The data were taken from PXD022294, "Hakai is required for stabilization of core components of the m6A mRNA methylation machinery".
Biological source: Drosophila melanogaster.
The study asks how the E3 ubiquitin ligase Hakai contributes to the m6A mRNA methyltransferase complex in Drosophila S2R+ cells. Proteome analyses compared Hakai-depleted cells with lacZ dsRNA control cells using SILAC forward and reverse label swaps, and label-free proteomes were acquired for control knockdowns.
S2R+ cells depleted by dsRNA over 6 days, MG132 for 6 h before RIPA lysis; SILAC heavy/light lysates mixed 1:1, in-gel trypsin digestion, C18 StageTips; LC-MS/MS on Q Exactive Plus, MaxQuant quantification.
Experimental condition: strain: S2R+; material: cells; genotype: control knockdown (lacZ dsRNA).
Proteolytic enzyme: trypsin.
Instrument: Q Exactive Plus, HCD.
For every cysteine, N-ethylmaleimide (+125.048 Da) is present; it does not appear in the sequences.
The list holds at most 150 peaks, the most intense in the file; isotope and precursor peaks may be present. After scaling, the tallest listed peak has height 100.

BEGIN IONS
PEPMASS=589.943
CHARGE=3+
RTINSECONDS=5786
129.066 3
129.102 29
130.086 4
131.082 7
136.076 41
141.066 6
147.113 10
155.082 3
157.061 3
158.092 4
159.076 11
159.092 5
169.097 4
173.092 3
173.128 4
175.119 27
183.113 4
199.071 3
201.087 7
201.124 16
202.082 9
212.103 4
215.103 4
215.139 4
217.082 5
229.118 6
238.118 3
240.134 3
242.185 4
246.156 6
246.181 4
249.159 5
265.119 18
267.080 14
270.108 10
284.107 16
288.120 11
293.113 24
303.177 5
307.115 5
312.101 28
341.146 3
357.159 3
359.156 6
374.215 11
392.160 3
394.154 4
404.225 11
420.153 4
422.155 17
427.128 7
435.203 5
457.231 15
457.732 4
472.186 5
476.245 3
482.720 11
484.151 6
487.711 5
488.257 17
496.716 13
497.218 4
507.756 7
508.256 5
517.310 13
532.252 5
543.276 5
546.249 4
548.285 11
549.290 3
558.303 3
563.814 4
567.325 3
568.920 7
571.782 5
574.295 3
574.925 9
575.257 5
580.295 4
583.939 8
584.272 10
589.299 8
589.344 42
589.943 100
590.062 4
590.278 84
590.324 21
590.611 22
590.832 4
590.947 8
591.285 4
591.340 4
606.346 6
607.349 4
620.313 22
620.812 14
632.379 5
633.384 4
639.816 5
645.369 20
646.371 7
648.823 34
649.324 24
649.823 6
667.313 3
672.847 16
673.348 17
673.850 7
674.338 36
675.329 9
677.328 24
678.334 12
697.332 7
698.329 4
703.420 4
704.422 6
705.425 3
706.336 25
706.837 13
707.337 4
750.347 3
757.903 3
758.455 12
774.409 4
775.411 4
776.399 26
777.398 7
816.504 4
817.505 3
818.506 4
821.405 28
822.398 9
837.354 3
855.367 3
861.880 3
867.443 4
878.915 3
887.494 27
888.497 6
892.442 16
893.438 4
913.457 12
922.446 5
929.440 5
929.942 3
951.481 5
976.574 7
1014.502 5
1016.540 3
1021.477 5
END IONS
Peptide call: CKDGPGATHVEIMER
Match confidence: confident
Mods: only the fixed ones | Formula: C73H118N22O25S2 | Intensity explained: 41% | Observed mass: 1766.807 Da | Residues whose order the peaks leave open: C1-K2, M13-E14
Peaks accounted for:
* 158.092 = y_1-NH3
* 175.119 = y_1
* 212.103 = int(GPG)
* 270.108 = int(DGP)
* 357.159 = b_2
* 435.203 = y_3
* 457.231 = y_7²⁺
* 457.732 = y_7²⁺ M+1
* 472.186 = b_3
* 487.711 = b_9-H2O²⁺
* 496.716 = b_9²⁺
* 497.218 = b_9²⁺ M+1
* 507.756 = y_8²⁺
* 508.256 = y_8²⁺ M+1
* 543.276 = y_9²⁺
* 546.249 = b_10²⁺
* 548.285 = y_4
* 549.290 = y_4 M+1
* 571.782 = y_10²⁺
* 583.939 = precursor-H2O³⁺
* 584.272 = precursor-NH3³⁺
* 589.943 = precursor³⁺
* 590.278 = precursor³⁺ M+1
* 590.611 = precursor³⁺ M+2
* 590.947 = precursor³⁺ M+3
* 620.313 = y_11²⁺
* 620.812 = y_11²⁺ M+1
* 639.816 = y_12-H2O²⁺
* 648.823 = y_12²⁺
* 649.324 = y_12²⁺ M+1
* 649.823 = y_12²⁺ M+2
* 667.313 = b_12²⁺
* 677.328 = y_5
* 678.334 = y_5 M+1
* 697.332 = y_13-H2O²⁺
* 706.336 = y_13²⁺
* 706.837 = y_13²⁺ M+1
* 707.337 = y_13²⁺ M+2
* 776.399 = y_6
* 777.398 = y_6 M+1
* 837.354 = b_8-H2O
* 855.367 = b_8
* 913.457 = y_7
* 1014.502 = y_8
Likely also present: YEELQITAGR (2+, m/z 590.30): b_2 293.113, y_3 303.177, y_4 404.225, b_3 422.155, y_5 517.310, y_6 645.369, y_7 758.455, y_8 887.494, y_9 1016.540